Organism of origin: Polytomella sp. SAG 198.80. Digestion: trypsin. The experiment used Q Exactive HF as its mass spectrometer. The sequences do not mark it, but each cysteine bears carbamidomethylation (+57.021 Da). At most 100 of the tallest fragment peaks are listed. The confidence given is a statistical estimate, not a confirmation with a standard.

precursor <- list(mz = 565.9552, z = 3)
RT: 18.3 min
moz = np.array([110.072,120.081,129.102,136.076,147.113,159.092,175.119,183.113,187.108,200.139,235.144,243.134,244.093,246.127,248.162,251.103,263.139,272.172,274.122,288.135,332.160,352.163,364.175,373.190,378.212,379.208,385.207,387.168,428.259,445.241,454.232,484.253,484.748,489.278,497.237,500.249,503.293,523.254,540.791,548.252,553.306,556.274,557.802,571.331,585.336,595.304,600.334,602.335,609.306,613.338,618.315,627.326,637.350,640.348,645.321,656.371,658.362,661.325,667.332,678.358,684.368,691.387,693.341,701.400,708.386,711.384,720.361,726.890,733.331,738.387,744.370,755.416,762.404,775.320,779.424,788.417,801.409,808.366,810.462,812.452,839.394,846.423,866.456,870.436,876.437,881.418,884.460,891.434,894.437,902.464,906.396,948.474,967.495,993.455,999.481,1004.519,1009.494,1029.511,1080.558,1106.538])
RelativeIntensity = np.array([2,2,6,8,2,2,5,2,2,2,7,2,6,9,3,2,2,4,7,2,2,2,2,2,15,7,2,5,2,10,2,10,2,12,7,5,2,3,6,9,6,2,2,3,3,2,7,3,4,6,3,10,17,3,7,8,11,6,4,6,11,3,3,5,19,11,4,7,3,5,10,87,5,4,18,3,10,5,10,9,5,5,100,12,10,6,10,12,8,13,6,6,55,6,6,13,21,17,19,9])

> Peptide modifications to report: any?
None.

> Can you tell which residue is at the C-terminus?
Residue: lysine (K).

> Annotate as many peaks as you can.
y(7) (755.416) | y(9) (967.495) | y(7)^2 (378.212) | y(8) (870.436) | y(6) (658.362) | y(9)^2 (484.253) | y(13)^2 (726.890) | b(3) (244.093) | y(10)^2 (540.791) | y(1)-H2O (129.102) | y(7)-NH3 (738.387) | internal-PSGRPN (609.306) | y(6)-H2O (640.348) | y(5) (571.331) | y(1) (147.113) | internal-VCI (373.190)

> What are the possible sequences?
GGEVCILPDPSGRPNK
Chance of being right: 99%
Alternative assignments: none

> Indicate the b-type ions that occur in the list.
b3.